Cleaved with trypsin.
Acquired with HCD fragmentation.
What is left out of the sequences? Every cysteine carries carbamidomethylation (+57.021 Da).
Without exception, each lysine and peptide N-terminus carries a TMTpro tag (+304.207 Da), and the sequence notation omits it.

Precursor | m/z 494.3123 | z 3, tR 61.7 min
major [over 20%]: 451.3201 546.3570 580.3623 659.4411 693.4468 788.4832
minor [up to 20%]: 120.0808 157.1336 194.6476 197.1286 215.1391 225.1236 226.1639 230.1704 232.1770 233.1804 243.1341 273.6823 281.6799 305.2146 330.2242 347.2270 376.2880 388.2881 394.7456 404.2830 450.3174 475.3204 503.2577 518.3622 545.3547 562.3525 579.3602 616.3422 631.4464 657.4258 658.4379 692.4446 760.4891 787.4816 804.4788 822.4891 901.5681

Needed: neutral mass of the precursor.
A neutral mass of 1479.915 Da follows from (m/z − 1.00728) × 3.

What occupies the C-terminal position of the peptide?
That is lysine (K).

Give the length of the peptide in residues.
It has 8 residues.

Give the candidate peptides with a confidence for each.
VAALEIEK, confident, 99%

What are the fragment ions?
215.1391 int(LE-CO)
225.1236 int(LE-H2O)
226.1639 y1++
243.1341 int(LE)
281.6799 y2-H2O++
305.2146 tag ion
347.2270 y3++
376.2880 a1
404.2830 b1
451.3201 y1
475.3204 b2
518.3622 a3
546.3570 b3
562.3525 y2-H2O
580.3623 y2
631.4464 a4
659.4411 b4
693.4468 y3
760.4891 a5
788.4832 b5
804.4788 y4-H2O
822.4891 y4
901.5681 b6

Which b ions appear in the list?
b1, b2, b3, b4, b5 and b6.

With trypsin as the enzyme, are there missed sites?
There are none.

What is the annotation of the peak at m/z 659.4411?
Peak m/z 659.4411 -> b4: the first 4 residues (VAAL), charge 1+.